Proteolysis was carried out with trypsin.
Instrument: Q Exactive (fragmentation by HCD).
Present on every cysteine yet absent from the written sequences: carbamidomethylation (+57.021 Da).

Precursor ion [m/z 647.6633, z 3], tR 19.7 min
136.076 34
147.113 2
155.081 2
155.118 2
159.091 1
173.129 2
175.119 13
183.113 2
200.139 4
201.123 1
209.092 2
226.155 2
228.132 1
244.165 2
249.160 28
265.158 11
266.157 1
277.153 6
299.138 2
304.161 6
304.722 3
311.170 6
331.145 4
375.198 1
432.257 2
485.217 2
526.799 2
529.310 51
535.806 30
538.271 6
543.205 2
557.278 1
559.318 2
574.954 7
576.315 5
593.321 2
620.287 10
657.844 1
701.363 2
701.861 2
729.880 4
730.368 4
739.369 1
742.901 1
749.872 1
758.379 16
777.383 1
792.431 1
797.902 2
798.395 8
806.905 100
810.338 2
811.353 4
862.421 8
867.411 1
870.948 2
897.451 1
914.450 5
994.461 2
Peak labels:
mz,ion
175.119,y1
304.161,y2
375.198,y3
559.318,y5
535.806,y9²⁺
593.321,y10²⁺
657.844,y11²⁺
701.363,y12²⁺
758.379,y14²⁺
806.905,y15²⁺
538.271,y15³⁺
914.450,y17²⁺
201.123,b2
526.799,y9-H2O²⁺
749.872,y14-NH3²⁺
797.902,y15-H2O²⁺
798.395,y15-NH3²⁺
862.421,y16-NH3²⁺
183.113,b2-H2O
311.170,b3-H2O
173.129,a2
155.081,internal-PG
200.139,internal-LN-CO
228.132,internal-LN
543.205,internal-PGGSED
701.861,y12²⁺ M+1
Leading candidate: LSQPGGSEDQRLNALAER
ID confidence: near certain, 99%
Chemical formula: C79H133N27O30; Calculated mass: 1939.9712 Da; Precursor mass error: -1.6 ppm; Matched intensity: 52%; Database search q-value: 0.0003